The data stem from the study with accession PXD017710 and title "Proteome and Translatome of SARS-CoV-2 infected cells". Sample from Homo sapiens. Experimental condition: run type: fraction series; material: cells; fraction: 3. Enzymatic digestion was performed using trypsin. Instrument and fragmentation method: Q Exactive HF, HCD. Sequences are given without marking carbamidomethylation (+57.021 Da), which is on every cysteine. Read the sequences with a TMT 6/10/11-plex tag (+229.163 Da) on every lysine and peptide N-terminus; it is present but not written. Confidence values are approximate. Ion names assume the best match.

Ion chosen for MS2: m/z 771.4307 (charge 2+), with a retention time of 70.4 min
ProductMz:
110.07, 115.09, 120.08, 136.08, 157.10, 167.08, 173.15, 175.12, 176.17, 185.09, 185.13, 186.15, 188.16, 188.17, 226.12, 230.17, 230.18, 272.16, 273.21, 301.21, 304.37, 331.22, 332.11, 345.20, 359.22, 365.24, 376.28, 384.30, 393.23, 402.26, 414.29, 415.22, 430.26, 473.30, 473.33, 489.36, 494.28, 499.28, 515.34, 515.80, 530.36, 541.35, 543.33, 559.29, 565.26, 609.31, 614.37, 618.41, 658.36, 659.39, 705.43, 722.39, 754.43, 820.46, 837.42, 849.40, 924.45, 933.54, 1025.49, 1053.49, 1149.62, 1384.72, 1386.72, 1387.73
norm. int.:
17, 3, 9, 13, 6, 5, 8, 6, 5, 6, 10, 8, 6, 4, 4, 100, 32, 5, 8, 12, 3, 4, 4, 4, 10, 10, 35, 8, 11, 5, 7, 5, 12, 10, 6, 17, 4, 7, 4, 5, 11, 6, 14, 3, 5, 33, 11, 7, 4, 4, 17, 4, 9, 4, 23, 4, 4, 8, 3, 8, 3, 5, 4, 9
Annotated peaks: y1 = 376.28; y2 = 489.36; y3 = 618.41; y4 = 705.43; y5 = 820.46; y6 = 933.54; y8 = 1149.62; b1 = 393.23; b2 = 494.28; b3 = 609.31; b4 = 722.39; b5 = 837.42; b6 = 924.45; b7 = 1053.49; a1 = 365.24; a7 = 1025.49; internal DSE = 332.11; Imm-Y = 136.08; whole tag = 230.17
Interpretation: YTDLDSELK (secure, 99%)
Elemental formula: C63[13C]8H114N12[15N]2O23; Calculated monoisotopic mass: 1540.8390 Da; Intensity explained: 48%; Cleavages seen: 8 of 8; From protein: E3 ubiquitin-protein ligase RNF213 (RNF213, Q63HN8); Position in protein: 1314-1322; Protein's organism: Homo sapiens